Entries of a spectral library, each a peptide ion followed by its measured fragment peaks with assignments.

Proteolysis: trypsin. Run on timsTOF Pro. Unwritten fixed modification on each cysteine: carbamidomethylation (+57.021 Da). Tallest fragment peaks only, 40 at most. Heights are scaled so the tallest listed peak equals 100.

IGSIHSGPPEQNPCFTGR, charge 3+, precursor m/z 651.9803
361.204 3
377.167 3
395.203 7 internal-GSIH
395.217 3
409.172 3
480.257 21 y4
482.236 4
488.253 5 b10²⁺
497.259 3
508.289 7 b5
521.243 4
527.800 3
539.261 8
566.260 3 internal-PPEQN
595.320 7 b6
600.784 5 b12-NH3²⁺
622.278 3 y5-H2O
634.330 4 b7-H2O
636.330 3
640.286 25 y5
720.314 5 y6-NH3
731.388 3 b8-H2O
737.339 100 y6
737.372 5
749.389 4 b8
760.375 3
845.377 5
850.426 7
851.383 24 y7
862.351 3
862.411 9
864.356 3
947.495 5 a10
963.419 3
975.484 15 b10
979.441 9 y8
1073.439 3
1092.462 3
1108.501 4
1804.805 4
Reliability: confident, 98%

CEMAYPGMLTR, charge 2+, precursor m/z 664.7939
228.135 5
233.219 3
262.086 9 a2
290.085 6 b2
341.217 5
345.130 5
399.230 4
404.091 5
421.119 24 b3
429.234 4
430.726 4
453.146 3
470.264 3
475.150 4
492.158 10 b4
524.182 4
533.788 3
547.223 3
577.308 6 y5
580.747 4
587.780 3
599.254 4
627.223 5
633.297 5
655.789 7 precursor-H2O²⁺
656.280 3 precursor-NH3²⁺
674.364 100 y6
674.398 3
762.382 10
837.427 42 y7
842.414 14
859.431 72
908.463 34 y8
988.475 32
988.504 3
1039.506 38 y9
1101.556 24
1101.589 4
1147.397 3
1310.696 9
Reliability: confident, 99%

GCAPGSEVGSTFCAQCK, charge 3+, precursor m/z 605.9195
235.119 10
307.142 34 y2
357.249 17
371.158 42 internal-PGSE
379.149 13
417.194 18 y3-H2O
442.195 11
442.230 13
506.240 35 y4
511.223 10
518.266 15
520.168 12
527.246 11 internal-PGSEVG
546.261 11
553.266 10
557.258 22
566.294 12
582.395 25
631.248 17 a7
643.235 13
659.241 24 b7
659.260 15
666.270 85 y5
687.314 18
712.316 10
746.328 10
754.332 13
758.342 10
796.315 20 y6-NH3
802.480 18
813.337 91 y6
835.434 18
914.380 22 y7
917.513 34
983.407 18 y8-H2O
985.392 18 b11-H2O
1001.424 24 y8
1058.436 100 y9
1157.513 13 y10
1509.656 15 y14-H2O
Reliability: confident, 99%

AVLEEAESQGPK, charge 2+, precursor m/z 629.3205
282.083 10
301.188 37 y3
372.153 15
372.177 9 internal-LEE
373.514 9
423.200 9 y8²⁺
429.252 10 y4
447.102 8
461.157 8
480.211 8
508.678 10
516.280 40 y5
522.226 9
522.707 9
525.277 10
565.207 10
572.263 8
580.713 9
602.379 9
621.300 9
621.778 8
645.321 45 y6
656.310 10
703.289 9
716.357 93 y7
762.392 30
762.410 9
764.338 9
827.398 15 y8-H2O
845.397 100 y8
850.885 8
862.430 11
938.415 10
948.473 36
956.432 16 y9-H2O
974.443 95 y9
1002.532 14
1087.525 38 y10
1088.533 48 y10 13C
1258.600 20
Reliability: confident, 99%

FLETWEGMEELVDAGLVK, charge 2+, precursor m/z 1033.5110
317.040 3
400.166 3
401.165 3
416.288 6 y4
484.201 3
487.327 4 y5
492.251 3
529.240 4
564.244 3
602.349 11 y6
617.251 3
643.270 4
649.336 7
678.331 4
701.416 4 y7
713.420 3
715.338 6
788.355 11 b6-H2O
806.371 17 b6
811.445 4
814.499 6 y8
830.048 4
864.404 4
868.433 5
882.367 4
903.431 4 y16²⁺
959.982 3 y17²⁺
970.917 4
982.564 3
1003.511 4
1024.510 10 precursor-H2O²⁺
1072.575 5 y10
1094.503 3
1112.579 6
1123.491 6 b9
1260.640 9 y12
1456.737 3
1487.108 6
1487.405 3
2066.016 100 precursor
Reliability: confident, 99%